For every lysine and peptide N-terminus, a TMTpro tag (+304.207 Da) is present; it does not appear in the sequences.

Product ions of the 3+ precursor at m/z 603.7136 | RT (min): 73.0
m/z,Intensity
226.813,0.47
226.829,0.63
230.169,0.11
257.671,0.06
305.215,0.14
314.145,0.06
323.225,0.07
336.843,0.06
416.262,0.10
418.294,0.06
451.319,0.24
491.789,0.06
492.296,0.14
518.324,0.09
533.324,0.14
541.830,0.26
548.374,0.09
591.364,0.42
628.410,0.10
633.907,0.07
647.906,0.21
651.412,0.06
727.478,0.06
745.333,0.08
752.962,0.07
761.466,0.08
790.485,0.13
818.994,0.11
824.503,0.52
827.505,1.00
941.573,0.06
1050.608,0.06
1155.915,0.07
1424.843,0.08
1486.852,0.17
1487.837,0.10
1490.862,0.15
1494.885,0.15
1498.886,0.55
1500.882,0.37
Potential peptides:
#1 MKDVVIVGALR [99%]
Modifications: only the fixed ones; Precursor mass error: -0.7 ppm; Cleavages seen: 7 of 10; Neutral mass: 1808.119 Da; Residues the ladder does not order: M1-K2, G8-A9, L10-R11
Annotation:
b5^2+	591.364
b4^2+	541.830
b6^2+	647.906
b3^2+	492.296
cleaved tag	305.215
y4	416.262
y6	628.410
b9^2+	761.466
b9-NH3^2+	752.962
y9	941.573
y7	727.478

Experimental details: Digestion: trypsin. The spectra were recorded on Orbitrap Fusion Lumos.